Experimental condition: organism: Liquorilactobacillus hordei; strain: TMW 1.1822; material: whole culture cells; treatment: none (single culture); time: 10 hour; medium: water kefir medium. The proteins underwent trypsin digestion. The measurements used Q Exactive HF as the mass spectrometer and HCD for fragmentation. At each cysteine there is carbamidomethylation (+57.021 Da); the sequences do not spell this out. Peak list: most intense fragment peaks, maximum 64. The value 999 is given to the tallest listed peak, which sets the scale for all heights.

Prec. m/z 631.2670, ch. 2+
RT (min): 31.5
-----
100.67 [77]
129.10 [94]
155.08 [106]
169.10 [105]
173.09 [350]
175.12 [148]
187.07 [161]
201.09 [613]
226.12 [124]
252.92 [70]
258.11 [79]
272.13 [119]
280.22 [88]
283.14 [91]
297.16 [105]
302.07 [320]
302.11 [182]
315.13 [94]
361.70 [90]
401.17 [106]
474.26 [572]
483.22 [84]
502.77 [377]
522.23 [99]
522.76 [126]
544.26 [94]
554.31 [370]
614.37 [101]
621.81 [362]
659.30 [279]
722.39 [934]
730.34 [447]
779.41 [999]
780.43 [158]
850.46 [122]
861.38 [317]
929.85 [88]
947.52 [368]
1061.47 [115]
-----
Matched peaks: 175.12 -> y1 +R; 544.26 -> y4 +MHT; 659.30 -> y5 +N(+0.98); 730.34 -> y6 +A; 861.38 -> y7 +M; 1061.47 -> y9 +AE; 201.09 -> b2 +AE; 272.13 -> b3 +A; 401.17 -> b4 +E; 522.23 -> y9-18^2; 173.09 -> a2
Putative IDs:
* AEAEMAN(+0.98)MHTR | high
Mods: deamidation on N7
Elemental formula: C49H80N16O19S2
Monoisotopic mass: 1260.5227 Da
Intensity explained: 29%
Backbone bonds with an ion: 7 of 10
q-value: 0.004
Source protein: Protein GrpE (grpE, A0A3Q8CCC1)
Residues: 75-85
Taxon: Liquorilactobacillus hordei
Observed mass: 1260.519 Da
Order not shown by the fragments: A1-E2, M8-T10